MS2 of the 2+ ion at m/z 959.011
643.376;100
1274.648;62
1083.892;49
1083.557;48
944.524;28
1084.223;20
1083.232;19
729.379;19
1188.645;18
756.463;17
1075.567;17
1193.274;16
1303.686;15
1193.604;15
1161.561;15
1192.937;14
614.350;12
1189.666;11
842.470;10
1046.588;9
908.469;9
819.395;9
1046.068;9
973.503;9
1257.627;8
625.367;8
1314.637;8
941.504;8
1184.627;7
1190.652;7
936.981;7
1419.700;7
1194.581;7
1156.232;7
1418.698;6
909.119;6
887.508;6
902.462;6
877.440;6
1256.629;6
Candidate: KIGSIDDLMGMIPGAASLK, strong
PTMs: none; Elemental formula: C83H145N21O26S2; Theoretical neutral mass: 1916.0111 Da; Share of listed intensity explained: 56%; Bonds covered: 8 of 18; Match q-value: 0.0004; Measured neutral mass: 1916.007 Da; Stretches of unproven order: K1-I5, P13-K19
What each peak is:
643.376  y7
1274.648  b12
944.524  y10
729.379  b7
1188.645  y12
756.463  y8
1075.567  y11
1303.686  y13
1161.561  b11
614.350  b6
842.470  b8
973.503  b9
1257.627  b12-NH3
625.367  y7-H2O
1419.700  y14 iso1
1418.698  y14
887.508  y9
877.440  b18-NH3++
1256.629  b12-H2O

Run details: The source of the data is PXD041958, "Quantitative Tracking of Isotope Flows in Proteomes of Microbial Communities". Sample details: organism: acid mine drainage microbial community; material: biofilm; time: time point 0; setting: laboratory bioreactor, 40 °C, aerobic. The peptides come from proteins digested with trypsin. Measured on LTQ Orbitrap Velos (CID).